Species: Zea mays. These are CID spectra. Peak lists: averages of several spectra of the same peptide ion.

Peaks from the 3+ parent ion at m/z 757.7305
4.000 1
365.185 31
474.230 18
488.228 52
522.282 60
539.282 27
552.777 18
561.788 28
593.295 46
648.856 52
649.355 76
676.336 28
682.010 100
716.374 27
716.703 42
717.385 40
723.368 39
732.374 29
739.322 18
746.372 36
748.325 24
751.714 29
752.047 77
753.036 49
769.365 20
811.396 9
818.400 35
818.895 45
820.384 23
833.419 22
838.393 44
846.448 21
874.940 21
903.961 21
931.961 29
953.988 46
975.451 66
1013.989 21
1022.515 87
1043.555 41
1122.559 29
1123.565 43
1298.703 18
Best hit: NIHTDGTVHPLTSYVINYVK (90%)
PTMs: none | Molecular formula: C103H159N27O31 | Intensity explained: 58% | Bonds covered: 9 of 19 | Residues whose order the peaks leave open: N1-I2, T4-T7, P10-L11, T12-V15, Y18-K20
Interpreted peaks:
365.185: b3
488.228: b9 2+
593.295: b11 2+
648.856: y11 2+
649.355: y11 2+ iso1
682.010: y18 3+
717.385: y12 2+
739.322: b7
751.714: precursor-H2O 3+
752.047: precursor-NH3 3+
818.400: b15 2+
818.895: b15 2+ iso1
820.384: b8-H2O
838.393: b8
874.940: b16 2+
931.961: b17 2+
953.988: y17 2+
975.451: b9
1022.515: y18 2+